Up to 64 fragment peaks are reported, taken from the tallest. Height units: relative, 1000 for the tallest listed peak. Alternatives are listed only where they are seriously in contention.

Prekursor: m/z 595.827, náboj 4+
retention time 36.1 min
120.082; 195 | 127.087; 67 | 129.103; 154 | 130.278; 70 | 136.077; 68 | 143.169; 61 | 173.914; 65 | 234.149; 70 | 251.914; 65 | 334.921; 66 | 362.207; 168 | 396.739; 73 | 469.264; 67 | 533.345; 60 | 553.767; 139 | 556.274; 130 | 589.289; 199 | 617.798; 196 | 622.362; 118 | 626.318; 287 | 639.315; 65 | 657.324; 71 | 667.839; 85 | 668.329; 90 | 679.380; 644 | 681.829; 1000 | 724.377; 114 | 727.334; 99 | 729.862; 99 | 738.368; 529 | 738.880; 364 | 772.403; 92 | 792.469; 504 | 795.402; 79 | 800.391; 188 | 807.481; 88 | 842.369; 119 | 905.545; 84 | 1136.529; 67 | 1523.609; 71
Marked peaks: y2 +SK 234.149, y4 +GA 362.207, y6 +FL 622.362, y7 +G 679.380, y8 +L 792.469, y8^2+ 396.739, y9 +I 905.545, b11^2+ 553.767, b12^2+ +A 589.289, b13^2+ +G 617.798, b14^2+ +Q 681.829, b15^2+ +L 738.368, y1-18 129.103, b15-17^2+ 729.862, Imm-F 120.082
Ranked matches:
- KQADGAPHTAEAGQLILGFLGASK (good, 90%)
Calculated mass: 2379.2547 Da; Matched intensity: 62%; Observed mass: 2379.279 Da; Stretches of unproven order: K1-E11, F19-L20, G21-A22, S23-K24

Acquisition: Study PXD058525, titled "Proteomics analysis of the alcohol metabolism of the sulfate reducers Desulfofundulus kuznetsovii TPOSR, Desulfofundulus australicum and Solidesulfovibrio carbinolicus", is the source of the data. Protein digestion was performed with trypsin. MS/MS on Orbitrap Exploris 480, fragmentation by HCD.